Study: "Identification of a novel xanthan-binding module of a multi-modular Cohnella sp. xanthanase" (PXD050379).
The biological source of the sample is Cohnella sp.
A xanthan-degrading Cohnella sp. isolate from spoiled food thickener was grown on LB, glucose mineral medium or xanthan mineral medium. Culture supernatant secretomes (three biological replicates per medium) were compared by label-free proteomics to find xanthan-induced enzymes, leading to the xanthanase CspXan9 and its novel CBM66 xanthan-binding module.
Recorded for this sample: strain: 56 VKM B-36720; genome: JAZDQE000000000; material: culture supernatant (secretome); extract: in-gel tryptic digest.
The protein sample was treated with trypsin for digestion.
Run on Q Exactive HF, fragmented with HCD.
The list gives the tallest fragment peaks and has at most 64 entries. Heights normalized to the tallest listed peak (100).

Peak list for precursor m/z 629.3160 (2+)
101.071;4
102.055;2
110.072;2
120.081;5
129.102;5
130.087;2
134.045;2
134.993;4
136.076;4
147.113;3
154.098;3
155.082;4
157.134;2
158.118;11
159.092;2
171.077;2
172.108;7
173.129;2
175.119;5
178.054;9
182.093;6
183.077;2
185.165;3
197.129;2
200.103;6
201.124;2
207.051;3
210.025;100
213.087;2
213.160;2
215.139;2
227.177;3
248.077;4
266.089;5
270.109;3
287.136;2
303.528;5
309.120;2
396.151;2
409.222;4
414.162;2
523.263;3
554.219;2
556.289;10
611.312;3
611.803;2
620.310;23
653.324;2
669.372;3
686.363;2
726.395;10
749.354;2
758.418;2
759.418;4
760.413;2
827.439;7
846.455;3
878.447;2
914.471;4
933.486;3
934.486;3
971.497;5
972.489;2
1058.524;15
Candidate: QASGSTGIFSFR (near certain)
Mods: none
Calculated mass: 1256.6149 Da
Precursor mass error: +2.0 ppm
Bond coverage: 9 of 11
Measured neutral mass: 1256.617 Da
Fragment assignments: 101.07 a1; 120.08 immonium F; 172.11 a2; 175.12 y1; 182.09 b2-H2O; 183.08 b2-NH3; 200.10 b2; 270.11 b3-NH3; 287.14 b3; 409.22 y3; 414.16 b5-NH3; 556.29 y4; 620.31 p-H2O 2+; 669.37 y5; 726.40 y6; 827.44 y7; 914.47 y8; 971.50 y9; 1058.52 y10